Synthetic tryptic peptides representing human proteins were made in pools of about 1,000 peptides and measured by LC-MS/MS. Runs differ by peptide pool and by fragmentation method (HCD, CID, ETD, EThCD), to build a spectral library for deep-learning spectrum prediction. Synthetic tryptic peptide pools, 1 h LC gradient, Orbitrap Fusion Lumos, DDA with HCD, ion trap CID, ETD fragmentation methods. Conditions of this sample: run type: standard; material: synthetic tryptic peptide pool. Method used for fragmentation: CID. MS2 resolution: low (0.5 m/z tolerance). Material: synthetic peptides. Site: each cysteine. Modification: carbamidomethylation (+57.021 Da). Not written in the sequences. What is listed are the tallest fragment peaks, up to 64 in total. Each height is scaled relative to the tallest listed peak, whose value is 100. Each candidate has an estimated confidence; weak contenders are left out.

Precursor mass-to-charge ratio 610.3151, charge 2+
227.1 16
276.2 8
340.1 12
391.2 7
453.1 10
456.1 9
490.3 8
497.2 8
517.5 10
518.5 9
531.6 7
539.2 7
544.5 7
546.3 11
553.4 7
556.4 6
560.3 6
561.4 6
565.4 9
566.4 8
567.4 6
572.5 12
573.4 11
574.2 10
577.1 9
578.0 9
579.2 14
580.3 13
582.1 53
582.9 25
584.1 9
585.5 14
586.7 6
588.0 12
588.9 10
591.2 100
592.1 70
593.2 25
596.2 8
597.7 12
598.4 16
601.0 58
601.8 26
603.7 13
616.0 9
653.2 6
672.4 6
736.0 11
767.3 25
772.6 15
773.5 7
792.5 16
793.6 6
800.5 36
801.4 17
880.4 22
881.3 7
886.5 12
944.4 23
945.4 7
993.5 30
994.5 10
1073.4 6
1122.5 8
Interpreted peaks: 601.0 prec-H2O^2, 993.5 y8, 767.3 y6, 944.4 b8, 880.4 y7, 227.1 b2, 340.1 b3, 994.5 y8 iso1, 453.1 b4, 497.2 y8^2, 276.2 y2, 1122.5 y9, 490.3 y4, 391.2 y3, 539.2 a5, 881.3 y7 iso1, 945.4 b8 iso1, 653.2 y5, 1073.4 b9
Rank 1: PEIINYVDEK (99%)
PTMs: none
Elemental formula: C55H86N12O19
Calculated mass: 1218.6132 Da
Backbone bonds with an ion: 9 of 9
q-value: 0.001
Neutral mass: 1218.616 Da
Order taken from the database: none